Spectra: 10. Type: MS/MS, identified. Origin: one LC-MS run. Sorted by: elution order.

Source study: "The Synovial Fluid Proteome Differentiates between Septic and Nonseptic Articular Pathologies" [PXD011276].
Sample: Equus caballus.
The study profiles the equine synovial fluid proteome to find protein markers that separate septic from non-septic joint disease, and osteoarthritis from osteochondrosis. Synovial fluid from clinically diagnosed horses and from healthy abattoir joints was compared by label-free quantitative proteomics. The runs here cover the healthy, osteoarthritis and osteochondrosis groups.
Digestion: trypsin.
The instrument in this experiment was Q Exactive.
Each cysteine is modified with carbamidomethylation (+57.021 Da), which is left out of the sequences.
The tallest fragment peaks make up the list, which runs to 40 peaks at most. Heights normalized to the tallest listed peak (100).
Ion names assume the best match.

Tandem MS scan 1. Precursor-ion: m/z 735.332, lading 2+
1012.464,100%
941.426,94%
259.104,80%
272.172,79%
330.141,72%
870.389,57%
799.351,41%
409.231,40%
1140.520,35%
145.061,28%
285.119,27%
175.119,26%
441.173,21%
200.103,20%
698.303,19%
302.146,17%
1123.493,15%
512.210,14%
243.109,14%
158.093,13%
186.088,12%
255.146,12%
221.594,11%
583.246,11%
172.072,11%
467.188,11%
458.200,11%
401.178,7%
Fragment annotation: {"y1": 175.119, "y2": 272.172, "y3": 409.231, "y5": 698.303, "y6": 799.351, "y7": 870.389, "y8": 941.426, "y9": 1012.464, "y10": 1140.520, "b2": 145.061, "b3": 259.104, "b4": 330.141, "b5": 458.200, "y1-17": 158.093, "y2-17": 255.146, "y10-17": 1123.493, "b5-17": 441.173, "b6-17": 512.210, "b7-17": 583.246, "a4": 302.146, "internal-GN": 172.072, "internal-NA": 186.088, "internal-AQ": 200.103, "internal-GNA": 243.109}
Interpretation: SGNAQAAATCEHPR (secure)
Matched intensity: 94%; Bond coverage: 11 of 13; Taxon: Equus caballus

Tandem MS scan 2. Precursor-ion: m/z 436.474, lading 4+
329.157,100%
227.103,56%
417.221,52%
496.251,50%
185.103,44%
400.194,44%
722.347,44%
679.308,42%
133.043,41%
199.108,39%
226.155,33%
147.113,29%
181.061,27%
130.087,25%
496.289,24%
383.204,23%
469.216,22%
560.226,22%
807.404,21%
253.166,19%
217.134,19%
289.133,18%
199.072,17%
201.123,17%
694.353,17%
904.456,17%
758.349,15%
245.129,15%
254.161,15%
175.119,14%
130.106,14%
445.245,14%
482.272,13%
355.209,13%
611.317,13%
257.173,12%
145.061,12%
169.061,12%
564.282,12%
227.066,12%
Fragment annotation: {"y1": 147.113, "y4": 564.282, "y5": 679.308, "y6": 807.404, "y7": 904.456, "b5": 611.317, "y1-17": 130.087, "b2-18": 227.066, "b4-18": 496.251, "b6-18": 722.347, "internal-RPE": 383.204, "internal-DIRP": 482.272, "internal-IRPE": 496.289, "internal-PKDECK": 758.349, "Imm-C(cam)": 133.043}
Interpretation: EDIRPEVPKDECKK (probable)
Matched intensity: 36%; Bond coverage: 6 of 13

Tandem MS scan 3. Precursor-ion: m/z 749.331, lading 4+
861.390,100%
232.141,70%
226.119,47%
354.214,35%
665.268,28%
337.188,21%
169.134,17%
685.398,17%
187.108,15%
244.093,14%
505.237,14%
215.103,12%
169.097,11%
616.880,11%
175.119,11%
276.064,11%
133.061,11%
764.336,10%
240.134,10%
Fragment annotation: {"y1": 175.119, "y2": 232.141, "y5": 505.237, "y6": 665.268, "y7": 764.336, "y8": 861.390, "b2": 215.103, "a2": 187.108, "internal-PQ": 226.119, "internal-DQ": 244.093, "internal-DC": 276.064, "internal-PQK": 354.214}
Interpretation: VDQDKDKDCSLDCGGSPQKPVCASDGR (probable)
Matched intensity: 79%; Bond coverage: 7 of 26; Taxon: Equus caballus

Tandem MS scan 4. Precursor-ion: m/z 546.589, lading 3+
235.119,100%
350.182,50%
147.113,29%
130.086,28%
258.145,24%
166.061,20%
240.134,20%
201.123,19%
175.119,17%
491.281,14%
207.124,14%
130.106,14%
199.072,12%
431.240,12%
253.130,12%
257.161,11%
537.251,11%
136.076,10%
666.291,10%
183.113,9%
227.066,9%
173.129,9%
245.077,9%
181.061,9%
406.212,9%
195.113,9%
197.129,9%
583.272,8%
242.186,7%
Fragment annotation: {"y1": 147.113, "y3": 406.212, "y4": 537.251, "y5": 666.291, "b2": 245.077, "y1-17": 130.086, "y2-18": 257.161, "y2-17": 258.145, "b2-18": 227.066, "b4-17^2+": 235.119, "b5-18": 583.272, "internal-LK": 242.186}
Interpretation: EDLKDDQKEMMQK (probable)
Matched intensity: 50%; Bond coverage: 5 of 12; Taxon: Equus caballus

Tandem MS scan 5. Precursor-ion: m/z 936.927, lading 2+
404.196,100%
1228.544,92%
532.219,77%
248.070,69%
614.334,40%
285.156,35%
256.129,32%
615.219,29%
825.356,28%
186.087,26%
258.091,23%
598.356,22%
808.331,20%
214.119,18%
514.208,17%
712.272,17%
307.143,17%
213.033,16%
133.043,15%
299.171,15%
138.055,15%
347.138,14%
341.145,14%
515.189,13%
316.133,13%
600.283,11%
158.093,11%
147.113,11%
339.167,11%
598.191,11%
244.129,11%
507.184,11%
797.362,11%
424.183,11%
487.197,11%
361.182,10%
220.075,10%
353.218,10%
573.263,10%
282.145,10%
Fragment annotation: {"y1": 147.113, "y2": 307.143, "y3": 404.196, "y5": 614.334, "y10": 1228.544, "b2": 248.070, "b3": 347.138, "b5": 532.219, "b5-18": 514.208, "b5-17": 515.189, "a2": 220.075, "internal-NA-28": 158.093, "internal-NA": 186.087, "internal-VN": 214.119, "internal-PC": 258.091, "internal-VNA": 285.156, "internal-NAI": 299.171, "internal-PDQ": 341.145, "internal-PDQCN": 615.219, "internal-PDQCNP": 712.272, "Imm-C(cam)": 133.043}
Interpretation: SCVNAIPDQCNPLPCK (secure)
Matched intensity: 71%; Bond coverage: 8 of 15; Taxon: Equus caballus

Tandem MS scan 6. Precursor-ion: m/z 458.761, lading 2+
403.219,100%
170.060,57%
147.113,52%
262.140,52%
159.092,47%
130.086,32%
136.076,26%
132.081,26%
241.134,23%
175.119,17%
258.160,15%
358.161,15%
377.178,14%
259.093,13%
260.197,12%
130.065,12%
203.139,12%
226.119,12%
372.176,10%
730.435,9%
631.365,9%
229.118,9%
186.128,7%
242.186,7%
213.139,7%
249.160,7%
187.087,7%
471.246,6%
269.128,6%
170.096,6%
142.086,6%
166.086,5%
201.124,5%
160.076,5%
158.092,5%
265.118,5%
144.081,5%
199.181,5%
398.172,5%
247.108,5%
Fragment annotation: {"y1": 147.113, "y2": 260.197, "y5": 631.365, "y6": 730.435, "y1-17": 130.086, "y2-18": 242.186, "a2": 258.160, "internal-VEE": 358.161, "internal-EEL": 372.176, "internal-VEEL": 471.246, "Imm-W": 159.092}
Interpretation: WVEELIK (secure)
Matched intensity: 32%; Bond coverage: 4 of 6; Taxon: Equus caballus

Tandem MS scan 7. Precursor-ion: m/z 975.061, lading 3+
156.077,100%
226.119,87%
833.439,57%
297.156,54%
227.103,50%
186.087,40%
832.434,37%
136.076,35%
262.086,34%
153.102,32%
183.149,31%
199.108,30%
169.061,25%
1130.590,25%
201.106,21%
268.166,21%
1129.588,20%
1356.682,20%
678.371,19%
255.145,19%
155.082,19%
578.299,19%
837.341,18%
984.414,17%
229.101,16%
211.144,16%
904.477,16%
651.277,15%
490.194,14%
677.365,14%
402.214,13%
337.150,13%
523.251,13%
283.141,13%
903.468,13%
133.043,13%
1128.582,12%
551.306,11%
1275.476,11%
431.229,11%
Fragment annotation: {"y5": 651.277, "y7": 837.341, "y8": 984.414, "y10": 1275.476, "b2": 262.086, "b4": 490.194, "Imm-C(cam)": 133.043}
Interpretation: TCIDVNECDLNSNICMFGECENTK (probable)
Matched intensity: 12%; Bond coverage: 6 of 23; Taxon: Equus caballus

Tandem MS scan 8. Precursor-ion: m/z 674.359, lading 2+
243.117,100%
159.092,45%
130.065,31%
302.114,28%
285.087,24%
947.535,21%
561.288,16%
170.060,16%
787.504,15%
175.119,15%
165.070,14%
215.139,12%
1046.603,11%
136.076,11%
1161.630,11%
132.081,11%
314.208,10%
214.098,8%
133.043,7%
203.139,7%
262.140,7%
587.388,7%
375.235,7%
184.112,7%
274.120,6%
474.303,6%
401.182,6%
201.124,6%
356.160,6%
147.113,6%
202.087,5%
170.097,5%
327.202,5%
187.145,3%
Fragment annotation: {"y1": 175.119, "y3": 375.235, "y4": 474.303, "y5": 587.388, "y7": 787.504, "y8": 947.535, "y9": 1046.603, "y10": 1161.630, "b2": 302.114, "b3": 401.182, "a2": 274.120, "internal-LSI": 314.208, "Imm-C(cam)": 133.043, "Imm-W": 159.092}
Interpretation: WDVCLSIVSLR (secure)
Matched intensity: 40%; Bond coverage: 8 of 10

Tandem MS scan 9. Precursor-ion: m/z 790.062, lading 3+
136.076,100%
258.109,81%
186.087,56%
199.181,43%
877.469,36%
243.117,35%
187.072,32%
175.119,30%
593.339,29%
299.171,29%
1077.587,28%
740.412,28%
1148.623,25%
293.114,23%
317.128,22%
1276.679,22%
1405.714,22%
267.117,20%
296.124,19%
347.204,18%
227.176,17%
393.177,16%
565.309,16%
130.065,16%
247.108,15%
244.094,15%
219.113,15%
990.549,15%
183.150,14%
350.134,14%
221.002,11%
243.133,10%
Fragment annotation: {"y1": 175.119, "y3": 347.204, "y5": 593.339, "y6": 740.412, "y7": 877.469, "y8": 990.549, "y9": 1077.587, "y10": 1148.623, "y11": 1276.679, "y12": 1405.714, "b3": 258.109, "internal-GQ": 186.087, "internal-GE": 187.072, "internal-LL-28": 199.181, "internal-LL": 227.176, "internal-LE": 243.133, "internal-EY": 293.114, "internal-GQL": 299.171, "internal-MGQ": 317.128, "internal-GEY": 350.134, "Imm-Y": 136.076}
Interpretation: AGEYMGQLLEQASLHFFVTAR (secure)
Matched intensity: 78%; Bond coverage: 11 of 20; Taxon: Equus caballus

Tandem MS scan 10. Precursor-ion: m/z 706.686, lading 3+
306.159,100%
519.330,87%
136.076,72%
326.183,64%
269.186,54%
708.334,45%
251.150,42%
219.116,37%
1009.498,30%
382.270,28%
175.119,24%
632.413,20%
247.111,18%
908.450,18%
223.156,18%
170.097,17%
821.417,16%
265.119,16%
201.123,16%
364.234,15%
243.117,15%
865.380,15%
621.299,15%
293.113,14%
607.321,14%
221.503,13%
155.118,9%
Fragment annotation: {"y1": 175.119, "y2": 306.159, "y5": 621.299, "y6": 708.334, "y7": 821.417, "y8": 908.450, "y9": 1009.498, "b2": 247.111, "b8-18": 865.380, "a2": 219.116, "internal-SL": 201.123, "Imm-Y": 136.076}
Interpretation: M[Oxidation]VETTAYALLTSLSLSDMR (probable)
Matched intensity: 49%; Bond coverage: 8 of 18; Taxon: Equus caballus